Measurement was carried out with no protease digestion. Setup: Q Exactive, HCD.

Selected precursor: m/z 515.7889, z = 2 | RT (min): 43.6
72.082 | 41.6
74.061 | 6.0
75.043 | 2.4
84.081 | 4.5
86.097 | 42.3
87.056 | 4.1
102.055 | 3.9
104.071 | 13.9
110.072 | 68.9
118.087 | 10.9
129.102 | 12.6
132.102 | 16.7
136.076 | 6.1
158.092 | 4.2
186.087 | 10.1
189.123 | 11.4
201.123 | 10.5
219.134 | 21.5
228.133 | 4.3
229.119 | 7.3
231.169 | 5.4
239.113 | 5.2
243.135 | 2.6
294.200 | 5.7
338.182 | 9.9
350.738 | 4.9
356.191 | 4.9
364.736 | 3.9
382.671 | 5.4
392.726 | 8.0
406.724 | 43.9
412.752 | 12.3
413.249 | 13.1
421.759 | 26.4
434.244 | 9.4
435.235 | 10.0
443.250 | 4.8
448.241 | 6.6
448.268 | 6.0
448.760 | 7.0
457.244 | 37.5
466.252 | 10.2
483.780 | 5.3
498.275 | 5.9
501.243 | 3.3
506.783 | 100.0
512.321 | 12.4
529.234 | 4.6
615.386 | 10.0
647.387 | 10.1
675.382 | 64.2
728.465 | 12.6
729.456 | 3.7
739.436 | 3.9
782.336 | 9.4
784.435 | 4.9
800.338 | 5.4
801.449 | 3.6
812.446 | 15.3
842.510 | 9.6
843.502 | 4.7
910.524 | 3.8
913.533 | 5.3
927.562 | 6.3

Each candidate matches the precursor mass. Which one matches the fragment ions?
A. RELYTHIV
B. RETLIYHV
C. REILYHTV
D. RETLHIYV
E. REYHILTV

C: REILYHTV.

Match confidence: highly likely, 95%
Interpreted peaks: imm(V) 72.082; imm(T) 74.061; imm(L/I) 86.097; imm(E) 102.055; imm(H) 110.072; y1 118.087; imm(Y) 136.076; y2-H2O 201.123; y2 219.134; internal HT 239.113; internal EI 243.135; y3-H2O 338.182; y3 356.191; b6^2 406.724; b7-H2O^2 448.241; b7^2 457.244; y4-H2O 501.243; parent-H2O^2 506.783; b4 512.321; a5 647.387; b5 675.382; b6 812.446